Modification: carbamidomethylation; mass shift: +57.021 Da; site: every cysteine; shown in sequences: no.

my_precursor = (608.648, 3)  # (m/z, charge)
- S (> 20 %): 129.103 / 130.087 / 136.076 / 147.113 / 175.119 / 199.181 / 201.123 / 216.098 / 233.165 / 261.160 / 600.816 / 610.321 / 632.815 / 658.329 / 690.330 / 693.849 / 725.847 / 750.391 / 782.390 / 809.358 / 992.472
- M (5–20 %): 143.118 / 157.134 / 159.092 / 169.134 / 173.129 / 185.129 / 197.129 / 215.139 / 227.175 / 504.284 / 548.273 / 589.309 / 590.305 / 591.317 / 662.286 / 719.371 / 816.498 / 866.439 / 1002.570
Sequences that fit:
1) FILADGASQGM(+15.99)AAFRPR (0.90)
Formula: C80H126N24O23S
Share of listed intensity explained: 50%
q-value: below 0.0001
Stretches of unproven order: F1-I2, G6-P16
Peak assignments: {"y1": 175.119, "int(GAS)": 216.098, "a2": 233.165, "b2": 261.160, "y12-CH4SO²⁺": 600.816, "y12²⁺": 632.815, "y13-CH4SO²⁺": 658.329, "y13²⁺": 690.330, "y14-CH4SO²⁺": 693.849, "y14²⁺": 725.847, "y15-CH4SO²⁺": 750.391, "y15²⁺": 782.390}

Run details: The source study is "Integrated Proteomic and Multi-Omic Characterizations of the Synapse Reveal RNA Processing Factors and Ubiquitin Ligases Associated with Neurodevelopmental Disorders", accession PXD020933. Species listed for the study: Homo sapiens and Mus musculus. Conditions of this sample: strain: hiPSC-derived induced neurons; material: induced neurons; time: 3 weeks; extract: postsynaptic density fraction. The peptides come from proteins digested with trypsin. Precursors were fragmented using HCD; instrument: Q Exactive.